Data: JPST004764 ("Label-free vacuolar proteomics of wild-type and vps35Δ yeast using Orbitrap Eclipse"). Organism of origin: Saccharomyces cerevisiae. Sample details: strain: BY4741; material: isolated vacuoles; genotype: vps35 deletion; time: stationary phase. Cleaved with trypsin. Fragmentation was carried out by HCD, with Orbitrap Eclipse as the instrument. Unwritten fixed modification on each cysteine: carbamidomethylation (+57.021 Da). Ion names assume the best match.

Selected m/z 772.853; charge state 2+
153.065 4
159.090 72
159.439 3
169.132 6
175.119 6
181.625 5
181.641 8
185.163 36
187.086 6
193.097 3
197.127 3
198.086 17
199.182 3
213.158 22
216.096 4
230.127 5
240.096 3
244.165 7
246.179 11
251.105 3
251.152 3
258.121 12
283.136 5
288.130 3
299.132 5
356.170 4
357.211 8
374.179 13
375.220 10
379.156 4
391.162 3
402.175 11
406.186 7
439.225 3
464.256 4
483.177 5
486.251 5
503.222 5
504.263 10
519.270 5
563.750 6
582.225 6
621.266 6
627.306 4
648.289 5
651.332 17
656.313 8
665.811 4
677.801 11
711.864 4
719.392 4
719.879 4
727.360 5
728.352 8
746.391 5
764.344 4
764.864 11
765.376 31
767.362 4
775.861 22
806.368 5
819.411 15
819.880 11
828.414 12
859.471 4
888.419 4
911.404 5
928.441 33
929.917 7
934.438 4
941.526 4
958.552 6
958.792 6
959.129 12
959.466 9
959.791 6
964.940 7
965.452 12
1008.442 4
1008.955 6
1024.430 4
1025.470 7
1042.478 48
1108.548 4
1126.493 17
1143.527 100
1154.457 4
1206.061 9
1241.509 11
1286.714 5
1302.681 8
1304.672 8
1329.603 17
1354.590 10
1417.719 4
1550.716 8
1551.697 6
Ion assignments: 159.090 (imm. W); 198.086 (b3-H2O); 216.096 (b3); 230.127 (int AW-CO); 246.179 (y2); 258.121 (int AW); 357.211 (y3-H2O); 374.179 (a4); 375.220 (y3); 391.162 (int NFE); 402.175 (b4); 486.251 (y4-H2O); 503.222 (b5); 504.263 (y4); 563.750 (y9-NH3^2); 651.332 (y5); 764.344 (p-NH3^2); 765.376 (y6); 911.404 (y7-NH3); 928.441 (y7); 1042.478 (y8); 1126.493 (y9-NH3); 1143.527 (y9); 1329.603 (y10)
Assignment: GSAWTNYNFEEVK (0.99)
Modified residues: none
Elemental formula: C70H97N17O23
Calculated mass: 1543.6943 Da
Share of listed intensity explained: 48%
Source protein: GDP-Man:Man(3)GlcNAc(2)-PP-Dol alpha-1,2-mannosyltransferase (ALG11, P53954)
Organism: Saccharomyces cerevisiae
Measured neutral mass: 1543.691 Da